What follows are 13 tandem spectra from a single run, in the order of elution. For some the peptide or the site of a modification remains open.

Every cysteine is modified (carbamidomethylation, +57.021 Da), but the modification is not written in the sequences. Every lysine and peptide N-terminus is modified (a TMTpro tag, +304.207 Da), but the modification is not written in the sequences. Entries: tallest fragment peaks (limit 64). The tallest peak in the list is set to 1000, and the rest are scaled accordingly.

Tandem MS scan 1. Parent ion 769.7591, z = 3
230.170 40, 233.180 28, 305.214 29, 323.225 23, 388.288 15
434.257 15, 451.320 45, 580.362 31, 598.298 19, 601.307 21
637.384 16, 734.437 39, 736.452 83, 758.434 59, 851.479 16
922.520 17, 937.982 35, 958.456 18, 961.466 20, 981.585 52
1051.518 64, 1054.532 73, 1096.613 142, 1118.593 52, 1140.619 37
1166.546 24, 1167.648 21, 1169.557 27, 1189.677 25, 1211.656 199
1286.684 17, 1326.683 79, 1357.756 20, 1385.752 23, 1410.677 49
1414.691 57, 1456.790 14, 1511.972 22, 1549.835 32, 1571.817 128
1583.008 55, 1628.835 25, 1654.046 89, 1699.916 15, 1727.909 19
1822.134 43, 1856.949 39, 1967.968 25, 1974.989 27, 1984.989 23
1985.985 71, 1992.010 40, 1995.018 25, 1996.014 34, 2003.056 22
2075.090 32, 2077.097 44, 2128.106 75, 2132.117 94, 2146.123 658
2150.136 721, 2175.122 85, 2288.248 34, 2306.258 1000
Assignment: none found
Observed mass: 2306.255 Da

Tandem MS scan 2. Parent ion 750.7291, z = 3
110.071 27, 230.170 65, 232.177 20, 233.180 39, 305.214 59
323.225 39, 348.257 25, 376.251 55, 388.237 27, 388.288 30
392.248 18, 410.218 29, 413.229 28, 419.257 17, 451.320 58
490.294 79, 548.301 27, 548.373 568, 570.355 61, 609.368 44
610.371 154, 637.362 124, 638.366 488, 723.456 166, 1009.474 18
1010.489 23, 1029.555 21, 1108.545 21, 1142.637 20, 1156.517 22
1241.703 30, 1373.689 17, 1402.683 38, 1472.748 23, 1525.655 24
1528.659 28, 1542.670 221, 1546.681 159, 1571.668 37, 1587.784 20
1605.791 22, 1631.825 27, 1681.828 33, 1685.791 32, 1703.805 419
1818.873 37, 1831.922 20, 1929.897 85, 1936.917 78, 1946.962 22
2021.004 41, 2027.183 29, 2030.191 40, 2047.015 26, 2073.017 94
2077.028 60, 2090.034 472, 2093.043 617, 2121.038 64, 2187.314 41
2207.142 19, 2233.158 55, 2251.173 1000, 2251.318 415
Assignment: unidentified
Observed mass: 2249.165 Da

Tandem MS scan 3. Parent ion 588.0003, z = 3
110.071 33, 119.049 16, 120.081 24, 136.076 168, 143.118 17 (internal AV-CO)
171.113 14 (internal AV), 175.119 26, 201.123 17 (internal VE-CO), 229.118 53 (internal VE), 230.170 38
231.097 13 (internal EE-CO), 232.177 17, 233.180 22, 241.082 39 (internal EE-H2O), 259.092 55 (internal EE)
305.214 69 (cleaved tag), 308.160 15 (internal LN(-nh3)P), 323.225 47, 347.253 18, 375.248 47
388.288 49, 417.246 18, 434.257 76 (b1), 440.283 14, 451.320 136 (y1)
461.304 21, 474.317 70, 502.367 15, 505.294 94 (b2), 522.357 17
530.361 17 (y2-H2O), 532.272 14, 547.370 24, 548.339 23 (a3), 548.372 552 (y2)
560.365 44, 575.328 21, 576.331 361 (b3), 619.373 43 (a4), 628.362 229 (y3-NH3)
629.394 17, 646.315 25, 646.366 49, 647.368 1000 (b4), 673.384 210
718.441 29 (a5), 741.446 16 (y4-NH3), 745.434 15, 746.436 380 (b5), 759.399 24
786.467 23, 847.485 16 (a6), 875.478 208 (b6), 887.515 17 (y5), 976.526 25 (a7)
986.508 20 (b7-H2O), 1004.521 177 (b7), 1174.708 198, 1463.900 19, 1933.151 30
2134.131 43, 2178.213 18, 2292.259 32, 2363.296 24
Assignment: EAAAVEELN(-nh3)PK
ID confidence: 75%
Observed mass: 1760.979 Da

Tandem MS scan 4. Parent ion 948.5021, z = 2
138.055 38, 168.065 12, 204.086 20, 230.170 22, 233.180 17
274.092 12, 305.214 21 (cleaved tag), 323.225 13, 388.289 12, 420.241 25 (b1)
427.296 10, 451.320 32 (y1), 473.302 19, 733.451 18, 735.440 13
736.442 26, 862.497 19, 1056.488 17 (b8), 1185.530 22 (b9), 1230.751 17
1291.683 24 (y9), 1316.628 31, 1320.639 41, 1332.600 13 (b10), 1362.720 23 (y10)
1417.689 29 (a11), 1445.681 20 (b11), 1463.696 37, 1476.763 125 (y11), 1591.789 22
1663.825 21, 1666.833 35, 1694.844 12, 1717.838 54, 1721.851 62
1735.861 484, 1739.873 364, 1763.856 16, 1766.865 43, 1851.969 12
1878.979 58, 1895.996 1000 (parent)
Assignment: DNAGAATEEFIK, carrying a sodium ion in place of a proton (+21.982 Da) at an undetermined site
ID confidence: 40%
Observed mass: 1894.990 Da

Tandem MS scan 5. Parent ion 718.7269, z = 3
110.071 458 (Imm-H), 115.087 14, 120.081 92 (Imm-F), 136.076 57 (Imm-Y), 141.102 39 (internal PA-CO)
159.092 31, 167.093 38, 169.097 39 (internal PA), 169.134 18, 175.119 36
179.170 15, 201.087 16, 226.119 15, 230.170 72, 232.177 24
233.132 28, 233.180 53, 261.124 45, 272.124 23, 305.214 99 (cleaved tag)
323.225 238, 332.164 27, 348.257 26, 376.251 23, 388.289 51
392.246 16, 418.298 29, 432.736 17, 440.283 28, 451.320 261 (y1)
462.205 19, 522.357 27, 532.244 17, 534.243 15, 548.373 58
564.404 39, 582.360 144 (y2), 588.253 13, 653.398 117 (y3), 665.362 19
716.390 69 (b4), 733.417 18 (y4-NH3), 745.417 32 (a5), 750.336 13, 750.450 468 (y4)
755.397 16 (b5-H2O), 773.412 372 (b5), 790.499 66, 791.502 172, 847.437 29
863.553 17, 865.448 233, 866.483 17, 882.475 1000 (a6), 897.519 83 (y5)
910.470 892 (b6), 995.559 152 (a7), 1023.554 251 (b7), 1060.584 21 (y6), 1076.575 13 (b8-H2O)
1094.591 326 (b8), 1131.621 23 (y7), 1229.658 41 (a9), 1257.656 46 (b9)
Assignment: QVSN(-nh3)GHIAYFPAMK
ID confidence: 45%
Next best: Q(-nh3)VSNGHIAYFPAMK (25%)
These differ only in where the modification sits.
Observed mass: 2153.159 Da

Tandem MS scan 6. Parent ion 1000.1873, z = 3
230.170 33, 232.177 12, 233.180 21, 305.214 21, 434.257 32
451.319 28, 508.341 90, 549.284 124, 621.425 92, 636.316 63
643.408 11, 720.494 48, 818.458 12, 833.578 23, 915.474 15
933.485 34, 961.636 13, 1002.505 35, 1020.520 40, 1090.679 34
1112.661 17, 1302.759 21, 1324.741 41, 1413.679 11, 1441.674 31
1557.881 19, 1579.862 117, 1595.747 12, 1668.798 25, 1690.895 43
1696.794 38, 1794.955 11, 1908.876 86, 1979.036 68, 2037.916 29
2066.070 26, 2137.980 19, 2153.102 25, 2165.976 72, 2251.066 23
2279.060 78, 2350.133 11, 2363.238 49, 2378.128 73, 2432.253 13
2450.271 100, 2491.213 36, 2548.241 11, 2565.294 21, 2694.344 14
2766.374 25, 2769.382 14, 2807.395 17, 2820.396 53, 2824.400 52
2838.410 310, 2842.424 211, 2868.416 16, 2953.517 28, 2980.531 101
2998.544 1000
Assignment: no confident match
Observed mass: 2997.540 Da

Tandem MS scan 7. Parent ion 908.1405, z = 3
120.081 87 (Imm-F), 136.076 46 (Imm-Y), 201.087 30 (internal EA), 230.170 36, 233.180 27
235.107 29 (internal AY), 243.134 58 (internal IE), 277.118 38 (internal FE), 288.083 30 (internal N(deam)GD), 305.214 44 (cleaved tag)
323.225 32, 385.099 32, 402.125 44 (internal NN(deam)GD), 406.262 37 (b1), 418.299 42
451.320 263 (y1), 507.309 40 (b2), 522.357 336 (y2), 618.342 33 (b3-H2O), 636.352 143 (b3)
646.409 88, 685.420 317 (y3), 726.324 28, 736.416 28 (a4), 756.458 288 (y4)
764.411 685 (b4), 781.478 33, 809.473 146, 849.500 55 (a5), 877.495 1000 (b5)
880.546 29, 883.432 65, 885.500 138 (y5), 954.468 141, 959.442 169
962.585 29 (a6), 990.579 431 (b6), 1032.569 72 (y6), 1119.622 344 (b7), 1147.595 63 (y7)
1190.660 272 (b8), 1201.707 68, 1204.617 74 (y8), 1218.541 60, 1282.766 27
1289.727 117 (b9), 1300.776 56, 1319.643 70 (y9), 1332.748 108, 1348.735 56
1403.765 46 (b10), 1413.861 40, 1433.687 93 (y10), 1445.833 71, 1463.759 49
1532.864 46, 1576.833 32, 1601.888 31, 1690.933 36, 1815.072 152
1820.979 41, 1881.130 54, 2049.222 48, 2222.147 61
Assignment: TTEQLIEAVNN(deam)GDFEAYAK
ID confidence: 99%
Mods: deamidation on N11; Error: +0.1 ppm; Matched intensity: 74%; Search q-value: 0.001; Observed mass: 2721.400 Da

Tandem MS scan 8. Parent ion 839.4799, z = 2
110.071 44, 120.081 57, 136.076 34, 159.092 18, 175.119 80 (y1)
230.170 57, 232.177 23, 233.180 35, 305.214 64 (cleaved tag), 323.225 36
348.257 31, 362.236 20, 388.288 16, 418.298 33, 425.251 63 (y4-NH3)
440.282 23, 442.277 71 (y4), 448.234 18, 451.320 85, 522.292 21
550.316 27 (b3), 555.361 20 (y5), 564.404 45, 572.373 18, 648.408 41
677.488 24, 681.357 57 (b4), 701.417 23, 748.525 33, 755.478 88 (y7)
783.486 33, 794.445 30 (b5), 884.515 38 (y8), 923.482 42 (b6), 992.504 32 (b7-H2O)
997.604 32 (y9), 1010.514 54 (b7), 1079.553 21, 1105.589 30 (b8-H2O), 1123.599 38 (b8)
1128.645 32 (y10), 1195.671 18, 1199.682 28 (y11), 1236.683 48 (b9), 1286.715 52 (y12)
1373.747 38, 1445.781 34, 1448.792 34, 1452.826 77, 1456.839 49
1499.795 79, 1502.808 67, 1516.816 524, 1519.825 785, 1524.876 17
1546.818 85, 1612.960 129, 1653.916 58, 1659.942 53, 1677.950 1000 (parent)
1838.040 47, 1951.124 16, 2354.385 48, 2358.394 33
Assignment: SSAMLESLLPGIR
ID confidence: 99%
Mods: only the fixed ones; Error: -0.2 ppm; Matched intensity: 39%; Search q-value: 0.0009; Observed mass: 1676.945 Da

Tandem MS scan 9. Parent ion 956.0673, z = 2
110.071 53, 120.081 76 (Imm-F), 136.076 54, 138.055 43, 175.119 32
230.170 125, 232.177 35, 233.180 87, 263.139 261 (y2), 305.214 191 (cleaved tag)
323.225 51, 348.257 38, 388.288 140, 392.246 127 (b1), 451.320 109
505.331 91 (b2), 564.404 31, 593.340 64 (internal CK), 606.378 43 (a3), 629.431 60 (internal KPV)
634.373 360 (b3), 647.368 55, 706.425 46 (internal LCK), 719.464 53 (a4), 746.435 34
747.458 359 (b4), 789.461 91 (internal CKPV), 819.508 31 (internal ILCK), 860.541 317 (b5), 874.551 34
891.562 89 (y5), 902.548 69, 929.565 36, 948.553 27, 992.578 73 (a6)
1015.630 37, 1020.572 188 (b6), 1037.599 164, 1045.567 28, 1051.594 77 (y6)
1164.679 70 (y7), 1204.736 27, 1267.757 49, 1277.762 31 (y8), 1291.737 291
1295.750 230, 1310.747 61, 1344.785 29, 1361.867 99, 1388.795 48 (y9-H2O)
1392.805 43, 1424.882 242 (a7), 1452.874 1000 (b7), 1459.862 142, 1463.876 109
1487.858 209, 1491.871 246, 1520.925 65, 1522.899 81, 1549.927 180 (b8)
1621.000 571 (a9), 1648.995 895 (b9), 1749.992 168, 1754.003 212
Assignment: SLEILCKPVPF
ID confidence: 99%
Mods: only the fixed ones; Error: +0.2 ppm; Matched intensity: 63%; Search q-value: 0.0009; Observed mass: 1910.120 Da

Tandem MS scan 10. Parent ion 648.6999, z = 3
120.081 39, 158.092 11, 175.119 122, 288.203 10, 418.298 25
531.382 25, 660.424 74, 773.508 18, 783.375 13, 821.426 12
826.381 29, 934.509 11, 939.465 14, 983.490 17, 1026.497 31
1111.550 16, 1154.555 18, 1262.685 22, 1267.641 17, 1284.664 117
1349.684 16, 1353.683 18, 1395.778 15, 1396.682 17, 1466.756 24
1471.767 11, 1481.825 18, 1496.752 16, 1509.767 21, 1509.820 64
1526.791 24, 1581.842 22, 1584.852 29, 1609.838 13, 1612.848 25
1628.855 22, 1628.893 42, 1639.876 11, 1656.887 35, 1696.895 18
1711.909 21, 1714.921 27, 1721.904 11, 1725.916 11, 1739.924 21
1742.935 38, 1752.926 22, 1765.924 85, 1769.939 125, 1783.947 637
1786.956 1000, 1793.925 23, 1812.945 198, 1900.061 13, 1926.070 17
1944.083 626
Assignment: none found
Observed mass: 1943.078 Da

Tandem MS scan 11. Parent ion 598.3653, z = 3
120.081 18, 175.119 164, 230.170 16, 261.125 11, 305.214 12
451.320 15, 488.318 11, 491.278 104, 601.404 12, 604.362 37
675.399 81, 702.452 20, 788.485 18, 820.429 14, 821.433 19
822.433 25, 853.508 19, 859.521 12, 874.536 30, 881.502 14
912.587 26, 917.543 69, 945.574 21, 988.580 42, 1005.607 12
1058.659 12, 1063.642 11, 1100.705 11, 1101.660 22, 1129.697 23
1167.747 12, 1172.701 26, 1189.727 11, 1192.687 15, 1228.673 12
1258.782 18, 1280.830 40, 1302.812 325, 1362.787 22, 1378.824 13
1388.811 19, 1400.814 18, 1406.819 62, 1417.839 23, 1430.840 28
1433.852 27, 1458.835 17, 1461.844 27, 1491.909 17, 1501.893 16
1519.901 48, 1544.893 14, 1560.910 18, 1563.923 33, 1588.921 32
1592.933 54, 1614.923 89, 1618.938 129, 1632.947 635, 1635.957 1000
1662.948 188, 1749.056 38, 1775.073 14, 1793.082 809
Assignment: none found
Observed mass: 1792.074 Da

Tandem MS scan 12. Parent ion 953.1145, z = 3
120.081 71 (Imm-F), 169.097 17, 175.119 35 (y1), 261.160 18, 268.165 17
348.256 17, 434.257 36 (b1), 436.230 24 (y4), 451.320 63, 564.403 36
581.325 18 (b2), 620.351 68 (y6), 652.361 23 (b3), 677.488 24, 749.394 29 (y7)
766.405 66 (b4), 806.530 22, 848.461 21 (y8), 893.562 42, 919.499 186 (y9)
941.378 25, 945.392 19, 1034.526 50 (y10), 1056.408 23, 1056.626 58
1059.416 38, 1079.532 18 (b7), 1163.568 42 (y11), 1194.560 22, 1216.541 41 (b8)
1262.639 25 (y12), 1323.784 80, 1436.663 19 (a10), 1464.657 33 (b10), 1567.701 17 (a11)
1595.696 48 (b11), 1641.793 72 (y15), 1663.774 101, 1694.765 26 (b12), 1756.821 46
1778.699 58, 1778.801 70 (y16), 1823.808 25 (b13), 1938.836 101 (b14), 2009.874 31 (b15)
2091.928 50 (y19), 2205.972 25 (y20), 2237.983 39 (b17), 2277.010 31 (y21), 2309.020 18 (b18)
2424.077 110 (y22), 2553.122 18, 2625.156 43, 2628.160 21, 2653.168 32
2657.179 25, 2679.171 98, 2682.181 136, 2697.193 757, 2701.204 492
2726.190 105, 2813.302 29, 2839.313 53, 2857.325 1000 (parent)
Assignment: EFANPTDDTFMVEDAVEAIGFGR and a sodium ion in place of a proton (+21.982 Da), position not fixed by the fragments
ID confidence: 90%
Observed mass: 2856.322 Da

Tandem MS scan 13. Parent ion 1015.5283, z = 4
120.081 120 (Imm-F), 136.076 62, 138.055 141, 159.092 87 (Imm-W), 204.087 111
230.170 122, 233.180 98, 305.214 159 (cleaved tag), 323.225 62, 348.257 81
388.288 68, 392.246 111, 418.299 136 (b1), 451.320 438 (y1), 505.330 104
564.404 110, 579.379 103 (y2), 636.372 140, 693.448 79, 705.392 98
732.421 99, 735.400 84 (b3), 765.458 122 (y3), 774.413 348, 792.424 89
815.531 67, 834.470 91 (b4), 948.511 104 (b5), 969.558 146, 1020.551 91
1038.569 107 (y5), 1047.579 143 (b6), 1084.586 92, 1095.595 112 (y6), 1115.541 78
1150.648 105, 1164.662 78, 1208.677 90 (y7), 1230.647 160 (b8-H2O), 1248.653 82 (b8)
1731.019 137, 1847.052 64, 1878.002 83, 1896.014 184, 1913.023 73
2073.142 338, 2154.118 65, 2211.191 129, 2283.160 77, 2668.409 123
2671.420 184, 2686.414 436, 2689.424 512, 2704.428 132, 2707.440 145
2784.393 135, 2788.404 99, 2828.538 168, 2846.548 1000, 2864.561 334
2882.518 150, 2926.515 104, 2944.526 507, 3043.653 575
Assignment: IW(ox)DVNVNSVVSTFPMGSNVLDQQLGCLWQK
ID confidence: 40%
Observed mass: 4058.084 Da

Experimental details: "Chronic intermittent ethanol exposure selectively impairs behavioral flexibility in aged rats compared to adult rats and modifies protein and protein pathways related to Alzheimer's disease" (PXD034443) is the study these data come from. Sample species: Rattus norvegicus. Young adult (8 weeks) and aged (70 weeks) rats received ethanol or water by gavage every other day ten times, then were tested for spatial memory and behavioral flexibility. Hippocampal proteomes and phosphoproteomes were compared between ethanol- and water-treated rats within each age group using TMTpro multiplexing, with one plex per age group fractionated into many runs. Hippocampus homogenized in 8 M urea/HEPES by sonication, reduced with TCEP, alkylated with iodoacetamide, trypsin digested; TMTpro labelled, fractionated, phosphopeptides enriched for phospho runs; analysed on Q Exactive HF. Conditions of this sample: material: hippocampus; time: aged (70 weeks old at start); tmt mix: ethanol gavage and water gavage rats; fraction: 16. The proteins underwent trypsin digestion. Spectra were acquired on Q Exactive HF.